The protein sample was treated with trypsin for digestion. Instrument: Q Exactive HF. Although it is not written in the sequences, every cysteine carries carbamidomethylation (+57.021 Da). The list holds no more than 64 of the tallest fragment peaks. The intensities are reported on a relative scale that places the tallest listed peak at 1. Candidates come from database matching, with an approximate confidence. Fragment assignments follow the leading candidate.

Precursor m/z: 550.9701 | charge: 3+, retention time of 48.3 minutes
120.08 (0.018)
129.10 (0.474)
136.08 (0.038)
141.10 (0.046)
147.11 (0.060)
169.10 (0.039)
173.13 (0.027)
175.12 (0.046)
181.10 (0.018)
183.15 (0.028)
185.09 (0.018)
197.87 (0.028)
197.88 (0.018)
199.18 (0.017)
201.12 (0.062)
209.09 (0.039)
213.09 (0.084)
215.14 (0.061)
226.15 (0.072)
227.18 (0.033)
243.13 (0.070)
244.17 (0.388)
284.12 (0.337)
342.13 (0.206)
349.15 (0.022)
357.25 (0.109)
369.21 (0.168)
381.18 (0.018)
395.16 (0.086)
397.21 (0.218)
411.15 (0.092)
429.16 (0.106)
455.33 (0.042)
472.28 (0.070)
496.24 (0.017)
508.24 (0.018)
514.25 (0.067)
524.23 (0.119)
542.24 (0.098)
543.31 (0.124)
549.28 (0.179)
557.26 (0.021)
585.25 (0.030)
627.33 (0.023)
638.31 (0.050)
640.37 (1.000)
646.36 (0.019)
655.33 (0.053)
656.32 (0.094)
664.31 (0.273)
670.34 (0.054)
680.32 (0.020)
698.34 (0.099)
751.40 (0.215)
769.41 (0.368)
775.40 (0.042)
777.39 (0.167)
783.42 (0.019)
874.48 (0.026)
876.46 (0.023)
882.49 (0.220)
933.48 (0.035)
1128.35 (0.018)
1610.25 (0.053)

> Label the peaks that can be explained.
147.11 y1 +K
244.17 y2 +P
357.25 y3 +L
472.28 y4 +D
543.31 y5 +A
640.37 y6 +P
656.32 b6
769.41 b7 +I
882.49 b8 +L
129.10 y1-H2O
226.15 y2-H2O
655.33 y12-NH3++
638.31 b6-H2O
751.40 b7-H2O
141.10 internal PA-CO
169.10 internal PA
173.13 internal SI-CO
185.09 internal PD-CO
199.18 internal IL-CO
201.12 internal SI
213.09 internal PD
215.14 internal LE-CO
227.18 internal IL
243.13 internal LE
284.12 internal PAD
342.13 internal PDE
397.21 internal PADL
429.16 internal PDES
542.24 internal PDESI

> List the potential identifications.
VKPDESILEPADLPK (confident, 99%)
Looks chimeric with: LDKPYTGVIDCTLR [z=3] - y1 175.12, y4 549.28, y5 664.31, b7 775.40, y6 777.39, y7 876.46, y8 933.48